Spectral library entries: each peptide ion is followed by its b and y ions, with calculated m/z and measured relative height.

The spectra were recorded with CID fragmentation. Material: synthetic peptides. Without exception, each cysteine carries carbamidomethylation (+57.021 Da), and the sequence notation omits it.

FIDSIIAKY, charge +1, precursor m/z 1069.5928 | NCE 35
	m/z=310.18 | relInt=5 | ann=y(2)
	m/z=376.19 | relInt=44 | ann=b(3)
	m/z=381.21 | relInt=15 | ann=y(3)
	m/z=463.22 | relInt=39 | ann=b(4)
	m/z=494.30 | relInt=52 | ann=y(4)
	m/z=576.30 | relInt=96 | ann=b(5)
	m/z=607.38 | relInt=7 | ann=y(5)
	m/z=689.39 | relInt=67 | ann=b(6)
	m/z=694.41 | relInt=60 | ann=y(6)
	m/z=760.42 | relInt=100 | ann=b(7)
	m/z=809.44 | relInt=23 | ann=y(7)
	m/z=888.52 | relInt=74 | ann=b(8)
	m/z=922.52 | relInt=1 | ann=y(8)

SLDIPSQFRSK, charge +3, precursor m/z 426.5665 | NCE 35
	m/z=147.11 | relInt=1 | ann=y(1)
	m/z=201.12 | relInt=7 | ann=b(2)
	m/z=234.14 | relInt=1 | ann=y(2)
	m/z=269.16 | relInt=1 | ann=y(4)²⁺
	m/z=316.15 | relInt=2 | ann=b(3)
	m/z=333.19 | relInt=1 | ann=y(5)²⁺
	m/z=376.71 | relInt=1 | ann=y(6)²⁺
	m/z=390.25 | relInt=1 | ann=y(3)
	m/z=425.23 | relInt=1 | ann=y(7)²⁺
	m/z=429.23 | relInt=1 | ann=b(4)
	m/z=481.77 | relInt=5 | ann=y(8)²⁺
	m/z=526.29 | relInt=1 | ann=b(5)
	m/z=537.31 | relInt=1 | ann=y(4)
	m/z=539.29 | relInt=100 | ann=y(9)²⁺
	m/z=595.83 | relInt=1 | ann=y(10)²⁺
	m/z=613.32 | relInt=1 | ann=b(6)
	m/z=665.37 | relInt=1 | ann=y(5)
	m/z=741.38 | relInt=1 | ann=b(7)
	m/z=752.40 | relInt=1 | ann=y(6)
	m/z=849.46 | relInt=1 | ann=y(7)
	m/z=888.45 | relInt=1 | ann=b(8)
	m/z=962.54 | relInt=1 | ann=y(8)

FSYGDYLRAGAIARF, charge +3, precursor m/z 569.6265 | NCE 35
	m/z=166.09 | relInt=1 | ann=y(1)
	m/z=197.12 | relInt=1 | ann=y(3)²⁺
	m/z=235.11 | relInt=5 | ann=b(2)
	m/z=253.66 | relInt=1 | ann=y(4)²⁺
	m/z=289.18 | relInt=1 | ann=y(5)²⁺
	m/z=317.69 | relInt=1 | ann=y(6)²⁺
	m/z=322.19 | relInt=1 | ann=y(2)
	m/z=353.21 | relInt=1 | ann=y(7)²⁺
	m/z=393.22 | relInt=2 | ann=y(3)
	m/z=398.17 | relInt=1 | ann=b(3)
	m/z=431.26 | relInt=3 | ann=y(8)²⁺
	m/z=455.19 | relInt=1 | ann=b(4)
	m/z=487.80 | relInt=4 | ann=y(9)²⁺
	m/z=501.74 | relInt=2 | ann=b(8)²⁺
	m/z=506.31 | relInt=2 | ann=y(4)
	m/z=537.26 | relInt=1 | ann=b(9)²⁺
	m/z=569.33 | relInt=1 | ann=y(10)²⁺
	m/z=577.35 | relInt=1 | ann=y(5)
	m/z=601.29 | relInt=1 | ann=b(11)²⁺
	m/z=626.84 | relInt=4 | ann=y(11)²⁺
	m/z=634.37 | relInt=1 | ann=y(6)
	m/z=655.35 | relInt=20 | ann=y(12)²⁺
	m/z=657.83 | relInt=1 | ann=b(12)²⁺
	m/z=693.35 | relInt=1 | ann=b(13)²⁺
	m/z=705.40 | relInt=2 | ann=y(7)
	m/z=733.28 | relInt=1 | ann=b(6)
	m/z=736.89 | relInt=100 | ann=y(13)²⁺
	m/z=771.40 | relInt=4 | ann=b(14)²⁺
	m/z=780.40 | relInt=12 | ann=y(14)²⁺
	m/z=846.37 | relInt=1 | ann=b(7)
	m/z=861.51 | relInt=1 | ann=y(8)
	m/z=974.59 | relInt=1 | ann=y(9)
	m/z=1002.47 | relInt=1 | ann=b(8)
	m/z=1073.51 | relInt=1 | ann=b(9)
	m/z=1130.53 | relInt=1 | ann=b(10)
	m/z=1201.56 | relInt=1 | ann=b(11)

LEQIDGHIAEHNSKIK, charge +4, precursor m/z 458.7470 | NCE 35
	m/z=130.10 | relInt=1 | ann=y(3)³⁺
	m/z=147.11 | relInt=1 | ann=y(1)
	m/z=159.11 | relInt=1 | ann=y(4)³⁺
	m/z=197.13 | relInt=1 | ann=y(5)³⁺
	m/z=238.17 | relInt=1 | ann=y(4)²⁺
	m/z=242.81 | relInt=12 | ann=y(6)³⁺
	m/z=243.13 | relInt=12 | ann=b(2)
	m/z=260.20 | relInt=1 | ann=y(2)
	m/z=295.19 | relInt=1 | ann=y(5)²⁺
	m/z=309.51 | relInt=1 | ann=y(8)³⁺
	m/z=347.20 | relInt=1 | ann=y(9)³⁺
	m/z=363.72 | relInt=1 | ann=y(6)²⁺
	m/z=371.19 | relInt=3 | ann=b(3)
	m/z=388.29 | relInt=1 | ann=y(3)
	m/z=392.89 | relInt=1 | ann=y(10)³⁺
	m/z=397.20 | relInt=1 | ann=b(7)²⁺
	m/z=411.89 | relInt=18 | ann=y(11)³⁺
	m/z=415.21 | relInt=2 | ann=b(11)³⁺
	m/z=428.24 | relInt=1 | ann=y(7)²⁺
	m/z=450.24 | relInt=12 | ann=y(12)³⁺
	m/z=453.22 | relInt=1 | ann=b(12)³⁺
	m/z=463.76 | relInt=1 | ann=y(8)²⁺
	m/z=475.32 | relInt=1 | ann=y(4)
	m/z=482.23 | relInt=5 | ann=b(13)³⁺
	m/z=484.28 | relInt=1 | ann=b(4)
	m/z=487.93 | relInt=11 | ann=y(13)³⁺
	m/z=489.26 | relInt=1 | ann=b(9)²⁺
	m/z=520.30 | relInt=3 | ann=y(9)²⁺
	m/z=524.93 | relInt=100 | ann=b(14)³⁺
	m/z=530.62 | relInt=34 | ann=y(14)³⁺
	m/z=553.78 | relInt=1 | ann=b(10)²⁺
	m/z=573.63 | relInt=5 | ann=y(15)³⁺
	m/z=588.83 | relInt=1 | ann=y(10)²⁺
	m/z=589.37 | relInt=1 | ann=y(5)
	m/z=599.30 | relInt=3 | ann=b(5)
	m/z=617.34 | relInt=1 | ann=y(11)²⁺
	m/z=622.31 | relInt=1 | ann=b(11)²⁺
	m/z=656.33 | relInt=1 | ann=b(6)
	m/z=674.85 | relInt=6 | ann=y(12)²⁺
	m/z=679.33 | relInt=1 | ann=b(12)²⁺
	m/z=726.43 | relInt=1 | ann=y(6)
	m/z=731.39 | relInt=2 | ann=y(13)²⁺
	m/z=793.38 | relInt=1 | ann=b(7)
	m/z=843.43 | relInt=1 | ann=b(15)²⁺
	m/z=855.47 | relInt=1 | ann=y(7)
	m/z=926.51 | relInt=1 | ann=y(8)
	m/z=1106.55 | relInt=1 | ann=b(10)

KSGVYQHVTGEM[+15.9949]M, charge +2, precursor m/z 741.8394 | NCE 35
	m/z=216.13 | relInt=1 | ann=b(2)
	m/z=273.16 | relInt=1 | ann=b(3)
	m/z=297.09 | relInt=22 | ann=y(2)
	m/z=332.18 | relInt=1 | ann=b(6)²⁺
	m/z=372.22 | relInt=6 | ann=b(4)
	m/z=400.71 | relInt=3 | ann=b(7)²⁺
	m/z=426.14 | relInt=5 | ann=y(3)
	m/z=450.24 | relInt=2 | ann=b(8)²⁺
	m/z=483.16 | relInt=10 | ann=y(4)
	m/z=500.76 | relInt=5 | ann=b(9)²⁺
	m/z=529.27 | relInt=4 | ann=b(10)²⁺
	m/z=535.29 | relInt=10 | ann=b(5)
	m/z=556.23 | relInt=2 | ann=y(9)²⁺
	m/z=584.21 | relInt=47 | ann=y(5)
	m/z=593.80 | relInt=38 | ann=b(11)²⁺
	m/z=634.28 | relInt=2 | ann=y(11)²⁺
	m/z=663.35 | relInt=20 | ann=b(6)
	m/z=667.31 | relInt=82 | ann=b(12)²⁺
	m/z=677.79 | relInt=100 | ann=y(12)²⁺
	m/z=683.27 | relInt=16 | ann=y(6)
	m/z=800.40 | relInt=27 | ann=b(7)
	m/z=820.33 | relInt=36 | ann=y(7)
	m/z=899.47 | relInt=85 | ann=b(8)
	m/z=948.39 | relInt=7 | ann=y(8)
	m/z=1000.52 | relInt=42 | ann=b(9)
	m/z=1057.54 | relInt=8 | ann=b(10)
	m/z=1111.45 | relInt=20 | ann=y(9)
	m/z=1186.59 | relInt=36 | ann=b(11)
	m/z=1210.52 | relInt=2 | ann=y(10)
	m/z=1267.54 | relInt=8 | ann=y(11)
	m/z=1333.62 | relInt=1 | ann=b(12)
	m/z=1354.58 | relInt=14 | ann=y(12)

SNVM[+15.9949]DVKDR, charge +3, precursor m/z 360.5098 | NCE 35
	m/z=145.58 | relInt=1 | ann=y(2)²⁺
	m/z=175.12 | relInt=15 | ann=y(1)
	m/z=202.08 | relInt=23 | ann=b(2)
	m/z=209.62 | relInt=4 | ann=y(3)²⁺
	m/z=259.16 | relInt=87 | ann=y(4)²⁺
	m/z=290.15 | relInt=5 | ann=y(2)
	m/z=301.15 | relInt=5 | ann=b(3)
	m/z=316.67 | relInt=9 | ann=y(5)²⁺
	m/z=390.19 | relInt=29 | ann=y(6)²⁺
	m/z=418.24 | relInt=5 | ann=y(3)
	m/z=439.72 | relInt=100 | ann=y(7)²⁺
	m/z=448.19 | relInt=2 | ann=b(4)
	m/z=453.21 | relInt=2 | ann=b(8)²⁺
	m/z=496.75 | relInt=16 | ann=y(8)²⁺
	m/z=517.31 | relInt=1 | ann=y(4)
	m/z=563.21 | relInt=10 | ann=b(5)
	m/z=632.34 | relInt=1 | ann=y(5)
	m/z=662.28 | relInt=1 | ann=b(6)
	m/z=779.37 | relInt=1 | ann=y(6)
	m/z=878.44 | relInt=1 | ann=y(7)